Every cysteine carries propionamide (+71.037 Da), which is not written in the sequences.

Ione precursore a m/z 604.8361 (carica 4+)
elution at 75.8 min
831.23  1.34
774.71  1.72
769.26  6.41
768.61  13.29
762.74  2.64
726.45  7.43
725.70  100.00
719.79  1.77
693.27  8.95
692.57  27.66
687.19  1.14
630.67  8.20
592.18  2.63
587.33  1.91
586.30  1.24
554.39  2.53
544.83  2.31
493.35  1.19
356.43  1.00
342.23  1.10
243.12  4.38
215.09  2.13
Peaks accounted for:
554.39 → y14^3
592.18 → y15^3
630.67 → y16^3
692.57 → y17^3
725.70 → y18^3
768.61 → y19^3
243.12 → b2
342.23 → b3
693.27 → y6-18
215.09 → a2
Rank 1: IEVWDILDEVIKDHPVLLNR
Probability: 0.90
Lower-ranked matches: -
Modifications: none
Molecular formula: C111H178N28O32
Calculated mass: 2415.3162 Da
Mass error: -0.4 ppm
Measured neutral mass: 2415.315 Da
Order not shown by the fragments: L7-R20

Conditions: The sample: run type: fraction series; organism: Methanosaeta and Candidatus Velamenicoccus archaeovorus (enrichment culture); material: cells; medium: methanogenic medium with limonene as carbon source; extract: 10 000 S pellet (10kS cells); fraction: gel slice 02. Proteins were cut into peptides with trypsin. Acquired on LTQ Orbitrap Velos with CID. Fragment masses are of low resolution, good to about 0.5 m/z.